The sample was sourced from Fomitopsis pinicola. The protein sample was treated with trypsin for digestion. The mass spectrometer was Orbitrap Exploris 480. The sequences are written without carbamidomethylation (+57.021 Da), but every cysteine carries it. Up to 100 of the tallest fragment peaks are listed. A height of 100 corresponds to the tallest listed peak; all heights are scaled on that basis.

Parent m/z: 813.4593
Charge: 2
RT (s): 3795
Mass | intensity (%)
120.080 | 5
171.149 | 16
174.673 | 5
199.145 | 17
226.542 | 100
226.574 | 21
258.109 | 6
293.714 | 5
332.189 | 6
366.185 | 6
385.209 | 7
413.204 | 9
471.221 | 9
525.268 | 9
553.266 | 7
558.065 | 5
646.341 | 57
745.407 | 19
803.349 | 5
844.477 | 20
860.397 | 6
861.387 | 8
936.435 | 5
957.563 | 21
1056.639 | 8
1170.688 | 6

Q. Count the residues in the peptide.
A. Peptide length = 16 residues.

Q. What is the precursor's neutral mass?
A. 1624.904 Da, found by subtracting 1.00728 from the m/z and multiplying the difference by 2.

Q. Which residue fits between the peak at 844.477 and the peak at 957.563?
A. Gap: 113.086 | Match: leucine or isoleucine (L/I) | Residue mass: 113.084

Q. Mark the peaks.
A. 646.341 [y6] | 745.407 [y7] | 844.477 [y8] | 957.563 [y9] | 1056.639 [y10] | 1170.688 [y11] | 199.145 [b2] | 385.209 [b4] | 553.266 [b6-NH3] | 171.149 [a2] | 258.109 [internal GEA] | 413.204 [internal VPTD]

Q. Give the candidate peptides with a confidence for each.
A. VVGEANVLVVPTDVSK
Confidence: 99%

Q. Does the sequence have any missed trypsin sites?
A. None present.

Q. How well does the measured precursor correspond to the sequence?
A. By calculation the m/z is 813.4591, which means an error of +0.3 ppm.